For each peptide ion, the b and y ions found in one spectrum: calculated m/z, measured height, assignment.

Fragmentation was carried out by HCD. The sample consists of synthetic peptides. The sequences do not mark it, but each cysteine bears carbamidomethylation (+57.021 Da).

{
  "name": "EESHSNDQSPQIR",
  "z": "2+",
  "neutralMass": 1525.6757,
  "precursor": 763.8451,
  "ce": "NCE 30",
  "mz": [1044.507, 634.803, 591.286, 728.405, 513.314, 957.475, 600.346, 843.432, 483.183, 175.119, 799.285, 570.215, 1014.376, 699.324, 927.344, 1181.566, 684.258, 1268.598, 288.203, 1352.571, 416.262, 1239.487, 259.092],
  "intensity": [100, 81, 63, 49, 44, 44, 31, 25, 23, 22, 19, 17, 13, 10, 9, 7, 6, 6, 5, 5, 3, 2, 1],
  "ion": ["y9", "y11(2+)", "y10(2+)", "y6", "y4", "y8", "y5", "y7", "b4", "y1", "b7", "b5", "b9", "y12(2+)", "b8", "y10", "b6", "y11", "y2", "b12", "y3", "b11", "b2"]
}

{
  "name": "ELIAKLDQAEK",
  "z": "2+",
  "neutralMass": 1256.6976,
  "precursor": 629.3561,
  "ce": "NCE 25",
  "mz": [902.494, 508.293, 243.134, 703.362, 831.457, 1015.578, 564.835, 356.218, 475.251, 590.278, 783.461, 147.113, 1111.599, 451.751, 427.255, 276.155, 347.193, 668.434, 982.557, 555.350, 416.232, 556.303, 911.520],
  "intensity": [100, 84, 74, 57, 50, 42, 32, 31, 30, 25, 25, 23, 19, 17, 15, 13, 8, 8, 8, 7, 5, 3, 3],
  "ion": ["y8", "y9(2+)", "b2", "y6", "y7", "y9", "y10(2+)", "b3", "y4", "y5", "b7", "y1", "b10", "y8(2+)", "b4", "y2", "y3", "b6", "b9", "b5", "y7(2+)", "b10(2+)", "b8"]
}

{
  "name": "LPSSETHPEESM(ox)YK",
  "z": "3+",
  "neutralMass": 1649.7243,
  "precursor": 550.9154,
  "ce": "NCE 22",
  "mz": [720.801, 769.327, 450.194, 211.144, 569.248, 677.285],
  "intensity": [100, 82, 36, 18, 9, 9],
  "ion": ["y12(2+)", "y13(2+)", "y7(2+)", "b2", "y9(2+)", "y11(2+)"]
}

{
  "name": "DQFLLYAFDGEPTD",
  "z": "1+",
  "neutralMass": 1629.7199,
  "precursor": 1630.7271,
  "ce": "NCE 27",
  "mz": [851.430, 617.329, 332.145, 504.245, 1299.589, 998.498, 391.161, 1014.405, 1170.547, 244.093, 1113.525, 1127.489],
  "intensity": [100, 81, 75, 61, 60, 56, 33, 29, 21, 8, 8, 8],
  "ion": ["b7", "b5", "y3", "b4", "b11", "b8", "b3", "y9", "b10", "b2", "b9", "y10"]
}

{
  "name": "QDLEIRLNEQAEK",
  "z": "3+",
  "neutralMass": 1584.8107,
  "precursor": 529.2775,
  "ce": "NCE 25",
  "mz": [550.807, 615.328, 494.265, 671.870, 729.383, 147.113, 244.093, 347.193, 475.251, 604.294, 831.421, 718.337, 276.155, 357.177],
  "intensity": [100, 84, 47, 45, 25, 8, 8, 5, 5, 5, 5, 4, 2, 2],
  "ion": ["y9(2+)", "y10(2+)", "y8(2+)", "y11(2+)", "y12(2+)", "y1", "b2", "y3", "y4", "y5", "y7", "y6", "y2", "b3"]
}

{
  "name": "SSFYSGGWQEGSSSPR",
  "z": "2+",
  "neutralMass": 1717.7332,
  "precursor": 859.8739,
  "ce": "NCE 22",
  "mz": [1234.545, 1147.513, 699.308, 847.390, 1090.491, 590.289, 719.332, 772.842, 272.172, 322.140, 1033.470, 1397.608, 359.204, 446.236, 485.203, 617.776, 872.357, 533.268, 1000.416, 1129.458],
  "intensity": [100, 67, 53, 44, 44, 38, 36, 36, 34, 28, 27, 22, 17, 17, 16, 14, 12, 11, 11, 11],
  "ion": ["y12", "y11", "y13(2+)", "y8", "y10", "y6", "y7", "y14(2+)", "y2", "b3", "y9", "y13", "y3", "y4", "b4", "y12(2+)", "b8", "y5", "b9", "b10"]
}

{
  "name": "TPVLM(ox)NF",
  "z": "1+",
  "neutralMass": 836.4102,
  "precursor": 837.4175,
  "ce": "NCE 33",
  "mz": [298.176, 411.260, 427.165, 199.108, 672.339, 558.296, 280.129, 736.370],
  "intensity": [100, 64, 45, 35, 27, 26, 24, 17],
  "ion": ["b3", "b4", "y3", "b2", "b6", "b5", "y2", "y6"]
}

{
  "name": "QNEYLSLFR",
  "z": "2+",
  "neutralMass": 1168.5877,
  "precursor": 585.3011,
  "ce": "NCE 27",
  "mz": [522.303, 635.388, 798.451, 927.493, 322.187, 435.271, 243.109, 175.119, 372.151, 1041.536, 535.215, 399.729],
  "intensity": [100, 70, 40, 26, 19, 18, 12, 10, 9, 8, 2, 1],
  "ion": ["y4", "y5", "y6", "y7", "y2", "y3", "b2", "y1", "b3", "y8", "b4", "y6(2+)"]
}

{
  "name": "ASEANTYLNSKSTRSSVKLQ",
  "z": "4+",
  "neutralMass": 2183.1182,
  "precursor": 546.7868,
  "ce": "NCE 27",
  "mz": [633.009, 676.024, 147.076, 609.330, 705.034, 159.076, 537.634, 571.316, 667.873, 724.415, 260.160, 288.119, 610.852, 805.947, 483.279, 503.288, 856.471],
  "intensity": [100, 67, 53, 47, 40, 33, 20, 20, 20, 20, 13, 13, 13, 13, 7, 7, 7],
  "ion": ["y17(3+)", "y18(3+)", "y1", "y16(3+)", "y19(3+)", "b2", "y14(3+)", "y15(3+)", "y12(2+)", "y13(2+)", "y2", "b3", "y11(2+)", "y14(2+)", "y13(3+)", "y9(2+)", "y15(2+)"]
}

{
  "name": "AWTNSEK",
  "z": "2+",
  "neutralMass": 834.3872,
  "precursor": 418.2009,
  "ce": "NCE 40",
  "mz": [147.113, 363.187, 578.278, 477.230, 276.155, 258.124, 764.357],
  "intensity": [100, 81, 78, 40, 28, 12, 4],
  "ion": ["y1", "y3", "y5", "y4", "y2", "b2", "y6"]
}